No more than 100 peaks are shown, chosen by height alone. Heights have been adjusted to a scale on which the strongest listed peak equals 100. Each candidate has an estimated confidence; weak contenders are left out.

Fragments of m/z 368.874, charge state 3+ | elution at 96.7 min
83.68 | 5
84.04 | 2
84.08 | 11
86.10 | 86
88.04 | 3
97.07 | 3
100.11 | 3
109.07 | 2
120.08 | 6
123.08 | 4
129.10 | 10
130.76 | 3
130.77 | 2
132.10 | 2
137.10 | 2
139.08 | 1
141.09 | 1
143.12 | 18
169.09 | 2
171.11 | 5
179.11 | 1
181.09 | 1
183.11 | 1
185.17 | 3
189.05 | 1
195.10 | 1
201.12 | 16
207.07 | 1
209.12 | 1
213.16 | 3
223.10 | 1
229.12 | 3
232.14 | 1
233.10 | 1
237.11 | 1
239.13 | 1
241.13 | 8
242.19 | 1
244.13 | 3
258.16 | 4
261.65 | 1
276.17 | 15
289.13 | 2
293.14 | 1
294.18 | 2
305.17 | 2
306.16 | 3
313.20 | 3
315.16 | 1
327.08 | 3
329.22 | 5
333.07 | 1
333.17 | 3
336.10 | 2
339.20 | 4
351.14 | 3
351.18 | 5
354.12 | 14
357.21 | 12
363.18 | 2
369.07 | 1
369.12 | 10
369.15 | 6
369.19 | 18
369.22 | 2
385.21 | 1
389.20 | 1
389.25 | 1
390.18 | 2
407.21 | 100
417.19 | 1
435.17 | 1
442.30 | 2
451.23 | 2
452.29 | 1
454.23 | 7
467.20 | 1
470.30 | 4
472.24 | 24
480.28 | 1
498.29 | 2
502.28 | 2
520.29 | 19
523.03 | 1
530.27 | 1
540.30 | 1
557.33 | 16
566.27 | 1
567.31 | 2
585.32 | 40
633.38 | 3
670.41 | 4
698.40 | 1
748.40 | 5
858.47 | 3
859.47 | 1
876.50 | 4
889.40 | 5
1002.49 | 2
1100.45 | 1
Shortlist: {"DLKDLITRM": 0.99}
Molecular formula: C47H85N13O15S | Bonds covered: 6 of 8 | Protein: Calcium/calmodulin-dependent protein kinase kinase 2 (CAMKK2, Q96RR4) | Position in protein: 418-426 | Protein's organism: Homo sapiens | Observed mass: 1103.600 Da | Order taken from the database: D1-L2, R8-M9
Peak assignments: y2 (306.16), y3 (407.21), y4 (520.29), y5 (633.38), y6 (748.40), y7 (876.50), b2 (229.12), b3 (357.21), b4 (472.24), b5 (585.32), b6 (698.40), y2-NH3 (289.13), y3-H2O (389.20), y3-NH3 (390.18), y3-H2O(2+) (195.10), y4-H2O (502.28), b3-H2O (339.20), b4-H2O (454.23), b5-H2O (567.31), a1 (88.04), a2 (201.12), a3 (329.22), a5 (557.33), a6 (670.41), internal-LK (242.19), internal-KD (244.13), internal-TR (258.16), internal-LKDL (470.30), Imm-K-NH3 (84.08), Imm-L/I (86.10)

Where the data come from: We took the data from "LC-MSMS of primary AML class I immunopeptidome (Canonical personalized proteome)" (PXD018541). Taxonomy: Homo sapiens. Conditions of this sample: material: xenograft tumor from NSG mouse; clinical group: acute myeloid leukemia; extract: MHC class I peptides. Protease: none. MS instrument: Q Exactive HF.